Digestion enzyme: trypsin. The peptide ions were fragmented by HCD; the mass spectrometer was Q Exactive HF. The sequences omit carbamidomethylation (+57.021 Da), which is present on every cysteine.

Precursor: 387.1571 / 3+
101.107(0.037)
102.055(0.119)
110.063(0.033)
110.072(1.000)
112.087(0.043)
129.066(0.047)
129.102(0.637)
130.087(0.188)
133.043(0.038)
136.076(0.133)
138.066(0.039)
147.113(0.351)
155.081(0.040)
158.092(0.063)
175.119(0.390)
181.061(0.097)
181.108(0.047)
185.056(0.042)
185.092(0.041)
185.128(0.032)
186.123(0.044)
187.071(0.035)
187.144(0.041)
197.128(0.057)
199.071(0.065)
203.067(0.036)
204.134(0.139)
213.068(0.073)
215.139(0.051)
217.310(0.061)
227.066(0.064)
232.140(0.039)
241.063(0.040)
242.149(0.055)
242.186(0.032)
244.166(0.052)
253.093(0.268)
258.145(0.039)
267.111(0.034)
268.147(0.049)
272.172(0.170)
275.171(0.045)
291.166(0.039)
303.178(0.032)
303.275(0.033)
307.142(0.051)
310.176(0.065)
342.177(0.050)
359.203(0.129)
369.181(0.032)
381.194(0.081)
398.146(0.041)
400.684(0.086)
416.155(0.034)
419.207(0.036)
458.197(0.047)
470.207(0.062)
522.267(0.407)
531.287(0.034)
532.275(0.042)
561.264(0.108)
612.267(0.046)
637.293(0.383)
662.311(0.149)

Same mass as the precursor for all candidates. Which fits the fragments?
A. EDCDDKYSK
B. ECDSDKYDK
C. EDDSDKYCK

Choose C, EDDSDKYCK.

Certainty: 99%
Matched peaks:
mz,ion
129.10,y1-H2O
147.11,y1
130.09,y1-NH3
136.08,immonium Y
102.06,a1
400.68,y6++
227.07,b2-H2O
470.21,y3
307.14,y2
458.20,y7++
133.04,immonium C(cam)
101.11,immonium K